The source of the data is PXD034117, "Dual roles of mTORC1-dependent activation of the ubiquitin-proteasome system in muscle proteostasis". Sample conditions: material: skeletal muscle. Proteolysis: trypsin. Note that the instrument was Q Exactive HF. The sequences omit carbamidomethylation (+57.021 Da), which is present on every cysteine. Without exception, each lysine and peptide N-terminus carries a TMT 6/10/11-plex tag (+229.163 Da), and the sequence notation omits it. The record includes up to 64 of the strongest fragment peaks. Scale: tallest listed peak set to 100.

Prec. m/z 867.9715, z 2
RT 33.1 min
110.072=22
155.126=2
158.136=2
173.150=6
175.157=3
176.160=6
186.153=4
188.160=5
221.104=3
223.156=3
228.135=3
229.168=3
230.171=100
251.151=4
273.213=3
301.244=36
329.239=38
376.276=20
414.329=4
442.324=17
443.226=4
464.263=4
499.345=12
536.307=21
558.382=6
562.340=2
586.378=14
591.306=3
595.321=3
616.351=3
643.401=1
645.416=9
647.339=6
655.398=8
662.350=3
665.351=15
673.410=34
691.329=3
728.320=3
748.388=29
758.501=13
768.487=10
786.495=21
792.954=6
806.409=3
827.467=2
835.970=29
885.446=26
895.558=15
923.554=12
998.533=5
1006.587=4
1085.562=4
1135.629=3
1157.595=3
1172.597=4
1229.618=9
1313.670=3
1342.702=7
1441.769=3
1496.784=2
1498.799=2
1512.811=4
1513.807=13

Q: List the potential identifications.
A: VLGSSIHM(ox)ECK
Confidence in the match: 99%

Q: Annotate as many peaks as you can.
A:
| m/z | ion |
|---|---|
| 376.276 | y1 |
| 536.307 | y2 |
| 665.351 | y3 |
| 329.239 | b1 |
| 442.324 | b2 |
| 499.345 | b3 |
| 586.378 | b4 |
| 673.410 | b5 |
| 786.495 | b6 |
| 923.554 | b7 |
| 647.339 | y3-H2O |
| 748.388 | y4-CH4SO |
| 885.446 | y5-CH4SO |
| 998.533 | y6-CH4SO |
| 1085.562 | y7-CH4SO |
| 1172.597 | y8-CH4SO |
| 1229.618 | y9-CH4SO |
| 1342.702 | y10-CH4SO |
| 655.398 | b5-H2O |
| 768.487 | b6-H2O |
| 1006.587 | b8-CH4SO |
| 1135.629 | b9-CH4SO |
| 301.244 | a1 |
| 414.329 | a2 |
| 558.382 | a4 |
| 645.416 | a5 |
| 758.501 | a6 |
| 895.558 | a7 |
| 835.970 | prec-CH4SO++ |
| 223.156 | internal IH-CO |
| 251.151 | internal IH |
| 110.072 | H immonium |
| 230.171 | tag ion |

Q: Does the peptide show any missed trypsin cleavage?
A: None present.

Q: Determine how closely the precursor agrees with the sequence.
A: The calculated m/z comes out at 867.9678, for an error of +4.3 ppm.